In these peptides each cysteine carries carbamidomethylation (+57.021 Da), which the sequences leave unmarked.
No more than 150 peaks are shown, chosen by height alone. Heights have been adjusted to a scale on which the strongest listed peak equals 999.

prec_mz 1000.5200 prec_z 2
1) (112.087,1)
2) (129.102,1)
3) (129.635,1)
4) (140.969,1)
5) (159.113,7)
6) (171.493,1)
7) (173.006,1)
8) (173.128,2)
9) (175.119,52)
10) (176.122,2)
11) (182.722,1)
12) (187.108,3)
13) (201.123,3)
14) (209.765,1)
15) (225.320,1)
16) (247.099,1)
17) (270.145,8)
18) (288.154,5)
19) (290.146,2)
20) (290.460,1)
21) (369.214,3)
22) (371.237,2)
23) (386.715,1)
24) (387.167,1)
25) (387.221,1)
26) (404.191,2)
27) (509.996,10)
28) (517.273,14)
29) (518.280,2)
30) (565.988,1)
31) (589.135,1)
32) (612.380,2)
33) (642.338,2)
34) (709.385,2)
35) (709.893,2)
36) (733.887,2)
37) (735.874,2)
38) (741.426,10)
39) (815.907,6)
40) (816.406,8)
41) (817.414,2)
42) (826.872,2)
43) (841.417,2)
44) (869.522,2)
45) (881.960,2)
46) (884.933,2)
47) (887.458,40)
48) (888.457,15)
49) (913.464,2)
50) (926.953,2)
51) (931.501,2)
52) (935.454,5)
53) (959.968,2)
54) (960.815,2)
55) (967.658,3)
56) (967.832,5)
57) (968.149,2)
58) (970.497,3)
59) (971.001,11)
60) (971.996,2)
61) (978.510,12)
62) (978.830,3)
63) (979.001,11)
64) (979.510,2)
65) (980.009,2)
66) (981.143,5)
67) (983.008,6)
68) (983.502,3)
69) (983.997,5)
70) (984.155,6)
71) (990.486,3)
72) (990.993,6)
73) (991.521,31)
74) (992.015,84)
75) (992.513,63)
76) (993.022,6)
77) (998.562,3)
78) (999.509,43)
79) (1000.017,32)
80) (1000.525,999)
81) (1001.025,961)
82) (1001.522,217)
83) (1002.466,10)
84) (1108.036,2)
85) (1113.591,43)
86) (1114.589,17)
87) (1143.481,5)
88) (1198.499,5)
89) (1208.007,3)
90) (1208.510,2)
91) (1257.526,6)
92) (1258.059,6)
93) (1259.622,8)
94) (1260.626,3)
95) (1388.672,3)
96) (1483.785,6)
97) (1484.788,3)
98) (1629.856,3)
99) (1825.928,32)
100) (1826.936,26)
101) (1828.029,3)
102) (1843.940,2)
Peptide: ITRLQEKEDLQELNDR, 90%
PTMs: none | Calculated monoisotopic mass: 1999.0334 Da | Backbone bonds with an ion: 10 of 15 | Protein: Prelamin-A/C (LMNA, P02545) | Protein's organism: Homo sapiens | Precursor neutral mass: 1999.025 Da | Residues the ladder does not order: I1-R3, L4-Q5, L10-E12
Ions assigned: 1000.525 (p++), 1001.025 (p++ isotope), 1001.522 (p++ 2nd isotope), 992.015 (p-NH3++), 992.513 (p-NH3++ isotope), 175.119 (y1+), 1113.591 (b9+), 887.458 (y7+), 1825.928 (b15+), 991.521 (p-H2O++), 1826.936 (b15+ isotope), 1114.589 (b9+ isotope), 888.457 (y7+ isotope), 517.273 (y4+), 741.426 (b6+), 1259.622 (y10+), 1483.785 (b12+), 993.022 (p-NH3++ 2nd isotope), 998.562 (b8+), 1260.626 (y10+ isotope), 1484.788 (b12+ isotope), 1388.672 (y11+), 869.522 (b7+), 913.464 (b15++), 518.280 (y4+ isotope), 176.122 (y1+ isotope), 612.380 (b5+), 290.146 (y2+), 733.887 (b12-NH3++), 404.191 (y3+), 371.237 (b3+), 387.167 (y3-NH3+), 112.087 (R-NH3 immonium)

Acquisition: The biological material was derived from Homo sapiens. Digestion protease: trypsin. Fragment ions were generated by HCD.